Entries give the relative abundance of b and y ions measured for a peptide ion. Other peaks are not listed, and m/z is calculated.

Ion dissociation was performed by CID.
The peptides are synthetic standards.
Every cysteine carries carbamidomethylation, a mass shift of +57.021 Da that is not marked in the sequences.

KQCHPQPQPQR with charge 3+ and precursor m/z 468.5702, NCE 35
303.178	1	y2
313.174	12	y5^2
326.155	5	b5^2
390.185	100	b6^2
400.230	15	y3
417.191	3	b3
425.730	53	y7^2
438.711	2	b7^2
554.250	48	b4
625.342	53	y5
638.304	6	y10^2
651.303	5	b5
779.362	10	b6

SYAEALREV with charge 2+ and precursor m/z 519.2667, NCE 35
247.129	7	y2
251.103	43	b2
258.661	1	y4^2
294.179	1	y5^2
322.140	23	b3
358.701	1	y6^2
394.219	11	y7^2
396.206	4	b7^2
403.230	56	y3
451.182	27	b4
460.727	38	b8^2
475.751	4	y8^2
516.314	1	y4
522.219	1	b5
587.351	54	y5
635.304	23	b6
716.394	41	y6
787.431	100	y7
791.405	40	b7
920.447	27	b8
950.494	1	y8

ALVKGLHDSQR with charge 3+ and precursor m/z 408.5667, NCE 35
175.119	1	y1
185.128	11	b2
206.650	1	b4^2
235.160	1	b5^2
253.122	1	y4^2
284.197	1	b3
291.702	1	b6^2
303.178	1	y2
321.651	10	y5^2
360.232	11	b7^2
378.193	1	y6^2
390.210	10	y3
412.292	1	b4
417.745	5	b8^2
469.313	1	b5
470.752	18	y8^2
505.237	20	y4
520.286	100	y9^2
525.291	1	b10^2
576.828	6	y10^2
582.397	3	b6
642.295	3	y5
719.456	1	b7
755.379	1	y6
812.401	5	y7
921.515	1	b9
1049.574	1	b10